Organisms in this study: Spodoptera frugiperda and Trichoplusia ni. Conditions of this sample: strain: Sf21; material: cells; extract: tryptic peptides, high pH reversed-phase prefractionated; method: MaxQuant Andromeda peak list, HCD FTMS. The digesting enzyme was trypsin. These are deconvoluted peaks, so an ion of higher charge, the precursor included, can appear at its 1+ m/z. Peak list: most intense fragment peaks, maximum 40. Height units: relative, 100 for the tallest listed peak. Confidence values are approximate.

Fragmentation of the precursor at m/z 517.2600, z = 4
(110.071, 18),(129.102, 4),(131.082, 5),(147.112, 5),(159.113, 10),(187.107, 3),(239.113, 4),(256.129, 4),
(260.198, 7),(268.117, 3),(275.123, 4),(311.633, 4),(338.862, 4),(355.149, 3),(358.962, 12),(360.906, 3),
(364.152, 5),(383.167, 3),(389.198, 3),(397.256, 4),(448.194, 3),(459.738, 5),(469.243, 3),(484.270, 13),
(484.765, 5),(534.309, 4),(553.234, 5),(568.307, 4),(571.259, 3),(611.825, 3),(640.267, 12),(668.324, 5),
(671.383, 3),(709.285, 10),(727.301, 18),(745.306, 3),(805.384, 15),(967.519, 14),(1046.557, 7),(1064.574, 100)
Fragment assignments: 110.071 H immonium; 129.102 y1-H2O; 147.112 y1; 159.113 int SV-CO; 187.107 int SV; 239.113 b2; 256.129 int SAP; 260.198 y2; 275.123 int HH; 364.152 b8-H2O^2; 383.167 b4; 397.256 y3; 484.270 y8^2; 534.309 y4; 553.234 b6-H2O; 568.307 y10^2; 611.825 y11^2; 640.267 b7-H2O; 668.324 int PPQAHH; 727.301 b8-H2O; 745.306 b8; 967.519 y8; 1064.574 y9
Call: HTGSTSSSVSAPPQAHHHLK [very strong]
Mods: none; Calculated monoisotopic mass: 2065.0089 Da; Mass error: +0.9 ppm; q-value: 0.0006